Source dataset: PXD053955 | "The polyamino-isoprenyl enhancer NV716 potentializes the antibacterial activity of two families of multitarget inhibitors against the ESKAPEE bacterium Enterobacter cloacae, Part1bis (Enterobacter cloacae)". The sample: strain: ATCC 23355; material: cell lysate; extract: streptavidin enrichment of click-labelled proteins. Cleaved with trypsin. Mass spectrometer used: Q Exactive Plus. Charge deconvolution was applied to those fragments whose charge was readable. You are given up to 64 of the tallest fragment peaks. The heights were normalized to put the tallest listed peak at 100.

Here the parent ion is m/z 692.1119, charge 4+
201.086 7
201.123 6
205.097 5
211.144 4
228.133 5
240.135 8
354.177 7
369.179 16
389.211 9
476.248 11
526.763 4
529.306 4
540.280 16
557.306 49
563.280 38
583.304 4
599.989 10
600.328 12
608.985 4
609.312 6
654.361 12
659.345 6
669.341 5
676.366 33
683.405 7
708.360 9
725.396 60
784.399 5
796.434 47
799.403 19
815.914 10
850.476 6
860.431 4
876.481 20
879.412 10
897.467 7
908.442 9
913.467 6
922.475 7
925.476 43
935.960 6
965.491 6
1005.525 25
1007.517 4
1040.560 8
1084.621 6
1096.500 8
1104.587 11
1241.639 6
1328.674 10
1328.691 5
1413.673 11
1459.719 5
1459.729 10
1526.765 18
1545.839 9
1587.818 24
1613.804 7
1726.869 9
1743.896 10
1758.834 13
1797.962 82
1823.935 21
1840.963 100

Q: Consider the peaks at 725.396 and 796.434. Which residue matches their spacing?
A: A gap of 71.038 fits alanine (A), residue mass 71.037.

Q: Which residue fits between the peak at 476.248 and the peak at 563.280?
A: A residue mass of 87.032, that of serine (S), matches the observed gap of 87.032.

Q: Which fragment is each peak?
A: 389.21 -> y3 +NQK | 476.25 -> y4 +S | 563.28 -> y5 +S | 676.37 -> y6 +L | 876.48 -> y8 +SL | 1005.53 -> y9 +E | 1104.59 -> y10 +V | 815.91 -> y14++ | 1743.90 -> y15 +L | 1840.96 -> y16 +P | 557.31 -> b5 | 654.36 -> b6 +P | 725.40 -> b7 +A | 796.43 -> b8 +A | 925.48 -> b9 +E | 659.35 -> y6-NH3 | 669.34 -> y12-H2O++ | 1613.80 -> y14-NH3 | 1726.87 -> y15-NH3 | 1823.94 -> y16-NH3 | 540.28 -> b5-NH3 | 908.44 -> b9-NH3 | 201.09 -> AE internal | 201.12 -> SL internal | 211.14 -> LP internal | 228.13 -> NL internal | 240.14 -> PAA internal | 369.18 -> PAAE internal

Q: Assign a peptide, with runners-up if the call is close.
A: KNSNLPAAEPLKM[+15.9949]NHVESLLSSNQK, 0.99

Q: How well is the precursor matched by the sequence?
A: Calculated m/z 692.1117 implies an error of +0.3 ppm.

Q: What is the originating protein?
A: Phosphate acetyltransferase (DN595_02365, A0AB37VNK8), residues 59 to 83 (other genes whose proteins hold it: 3).

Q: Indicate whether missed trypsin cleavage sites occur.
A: Count: 2. Location: after K1 and K12.